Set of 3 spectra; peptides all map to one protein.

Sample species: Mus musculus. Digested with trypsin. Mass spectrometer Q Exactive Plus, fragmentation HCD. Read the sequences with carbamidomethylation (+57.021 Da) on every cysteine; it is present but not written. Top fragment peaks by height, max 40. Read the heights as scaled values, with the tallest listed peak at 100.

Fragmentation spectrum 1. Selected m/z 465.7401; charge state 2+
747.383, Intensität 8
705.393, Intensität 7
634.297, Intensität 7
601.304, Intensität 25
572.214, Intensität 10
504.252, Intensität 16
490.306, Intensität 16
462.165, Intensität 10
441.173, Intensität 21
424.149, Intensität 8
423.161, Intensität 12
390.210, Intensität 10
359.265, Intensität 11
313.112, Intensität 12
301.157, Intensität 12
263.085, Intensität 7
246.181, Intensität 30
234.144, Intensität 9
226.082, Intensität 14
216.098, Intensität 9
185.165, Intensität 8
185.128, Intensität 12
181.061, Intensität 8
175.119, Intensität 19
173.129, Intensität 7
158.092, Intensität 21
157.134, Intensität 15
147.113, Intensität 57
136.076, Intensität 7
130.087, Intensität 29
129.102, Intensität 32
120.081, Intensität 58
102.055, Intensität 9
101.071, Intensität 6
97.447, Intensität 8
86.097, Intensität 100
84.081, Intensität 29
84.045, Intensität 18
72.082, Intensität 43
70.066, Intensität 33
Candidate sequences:
- (-17.03)-QNSQMIVK	0.99
Annotation: 86.097 -> Imm-L/I, 147.113 -> y1, 72.082 -> Imm-V, 129.102 -> y1-H2O, 246.181 -> y2, 84.081 -> Imm-K-NH3, 130.087 -> y1-NH3, 441.173 -> b4, 84.045 -> a1, 490.306 -> y4, 226.082 -> b2, 313.112 -> b3, 423.161 -> b4-H2O, 359.265 -> y3, 572.214 -> b5, 216.098 -> internal SQ, 424.149 -> b4-NH3, 705.393 -> y6, 101.071 -> Imm-Q

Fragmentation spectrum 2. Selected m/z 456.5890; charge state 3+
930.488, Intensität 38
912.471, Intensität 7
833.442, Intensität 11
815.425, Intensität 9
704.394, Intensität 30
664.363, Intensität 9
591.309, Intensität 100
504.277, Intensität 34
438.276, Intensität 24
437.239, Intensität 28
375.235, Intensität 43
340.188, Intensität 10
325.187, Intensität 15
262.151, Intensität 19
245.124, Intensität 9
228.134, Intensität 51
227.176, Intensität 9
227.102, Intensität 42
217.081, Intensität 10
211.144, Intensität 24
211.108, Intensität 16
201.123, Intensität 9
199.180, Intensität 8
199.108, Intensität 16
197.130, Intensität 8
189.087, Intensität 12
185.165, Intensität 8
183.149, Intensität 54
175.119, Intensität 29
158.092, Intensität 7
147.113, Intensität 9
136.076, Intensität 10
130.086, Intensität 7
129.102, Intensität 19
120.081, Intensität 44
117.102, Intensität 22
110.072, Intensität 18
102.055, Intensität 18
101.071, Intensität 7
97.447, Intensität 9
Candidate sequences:
- VQPIPELSELSR	0.99
Annotation: 591.309 -> y5, 183.149 -> internal PI-CO, 228.134 -> b2, 375.235 -> y3, 227.102 -> internal PE, 930.488 -> y8, 504.277 -> y4, 704.394 -> y6, 175.119 -> y1, 437.239 -> internal PIPE, 211.144 -> internal PI, 262.151 -> y2, 102.055 -> Imm-E, 199.108 -> internal PE-CO, 211.108 -> b2-NH3, 325.187 -> b3, 189.087 -> internal SE-CO, 833.442 -> y7, 217.081 -> internal SE, 340.188 -> internal IPE, 245.124 -> y2-NH3, 664.363 -> b6, 815.425 -> y7-H2O, 201.123 -> internal LS, 912.471 -> y8-H2O, 158.092 -> y1-NH3, 101.071 -> Imm-Q

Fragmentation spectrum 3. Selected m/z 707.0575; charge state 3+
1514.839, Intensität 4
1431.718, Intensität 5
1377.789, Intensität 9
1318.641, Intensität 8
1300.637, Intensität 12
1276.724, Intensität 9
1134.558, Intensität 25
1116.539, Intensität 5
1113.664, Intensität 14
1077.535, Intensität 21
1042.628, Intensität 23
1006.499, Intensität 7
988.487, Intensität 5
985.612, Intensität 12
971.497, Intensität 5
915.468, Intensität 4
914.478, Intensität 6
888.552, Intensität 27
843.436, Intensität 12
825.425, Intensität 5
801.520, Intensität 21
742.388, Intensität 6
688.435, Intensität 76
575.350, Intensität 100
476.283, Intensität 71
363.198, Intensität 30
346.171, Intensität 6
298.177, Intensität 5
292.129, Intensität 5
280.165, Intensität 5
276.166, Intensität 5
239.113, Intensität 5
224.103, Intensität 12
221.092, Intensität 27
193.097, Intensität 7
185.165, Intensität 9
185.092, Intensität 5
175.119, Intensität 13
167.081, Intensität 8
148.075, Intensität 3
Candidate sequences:
- YGASLLHTYAGPSLLVLSTR	0.99
Annotation: 575.350 -> y5, 688.435 -> y6, 476.283 -> y4, 363.198 -> y3, 221.092 -> b2, 888.552 -> y8, 1134.558 -> b11, 1042.628 -> y10, 801.520 -> y7, 1077.535 -> b10, 1113.664 -> y11, 175.119 -> y1, 985.612 -> y9, 1300.637 -> b13-H2O, 843.436 -> b8, 1276.724 -> y12, 167.081 -> internal PS-H2O, 1318.641 -> b13, 193.097 -> a2, 1006.499 -> b9, 742.388 -> b7, 346.171 -> y3-NH3, 276.166 -> y2, 1431.718 -> b14, 292.129 -> b3, 239.113 -> internal HT, 1116.539 -> b11-H2O, 280.165 -> internal PSL-H2O, 825.425 -> b8-H2O, 988.487 -> b9-H2O, 185.092 -> internal PS, 298.177 -> internal PSL, 1514.839 -> y14

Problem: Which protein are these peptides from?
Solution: Unconventional myosin-XVIIIa (Myo18a, Q9JMH9).